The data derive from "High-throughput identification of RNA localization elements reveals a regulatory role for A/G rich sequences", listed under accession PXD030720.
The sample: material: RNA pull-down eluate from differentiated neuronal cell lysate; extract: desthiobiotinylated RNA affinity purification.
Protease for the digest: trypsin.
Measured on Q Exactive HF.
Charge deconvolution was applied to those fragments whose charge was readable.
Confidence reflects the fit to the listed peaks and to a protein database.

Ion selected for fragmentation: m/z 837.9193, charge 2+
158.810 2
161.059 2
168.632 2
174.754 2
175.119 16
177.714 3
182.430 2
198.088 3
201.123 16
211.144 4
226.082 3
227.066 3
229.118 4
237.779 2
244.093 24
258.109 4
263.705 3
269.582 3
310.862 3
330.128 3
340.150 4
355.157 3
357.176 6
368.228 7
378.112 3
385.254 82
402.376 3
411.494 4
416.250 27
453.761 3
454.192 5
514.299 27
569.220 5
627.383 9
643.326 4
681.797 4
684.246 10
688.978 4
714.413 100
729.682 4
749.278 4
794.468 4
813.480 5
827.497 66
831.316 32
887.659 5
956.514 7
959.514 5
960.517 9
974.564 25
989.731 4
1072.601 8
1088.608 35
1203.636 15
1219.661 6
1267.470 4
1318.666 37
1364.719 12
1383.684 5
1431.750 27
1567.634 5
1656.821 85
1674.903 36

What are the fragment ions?
y(1) 175.119, int(IS) 201.123, int(PL) 211.144, b(2)-H2O 226.082, b(2)-NH3 227.066, int(DL) 229.118, b(2) 244.093, b(3)-NH3 340.150, b(3) 357.176, y(3)-NH3 368.228, y(3) 385.254, b(4)-H2O 454.192, y(4) 514.299, b(5)-H2O 569.220, y(5) 627.383, b(6)-NH3 684.246, y(6) 714.413, y(7) 827.497, b(7)-NH3 831.316, y(8) 974.564, y(9) 1088.608, y(10) 1203.636, y(11) 1318.666, y(12) 1431.750

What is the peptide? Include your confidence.
1. QDLDDNFISLEPLR - 0.99

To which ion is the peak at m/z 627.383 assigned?
The ion at m/z 627.383 is y(5), corresponding to the last 5 residues (LEPLR), charge 1+.

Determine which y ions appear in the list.
y1, y3, y4, y5, y6, y7, y8, y9, y10, y11 and y12.

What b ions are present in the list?
b2 and b3.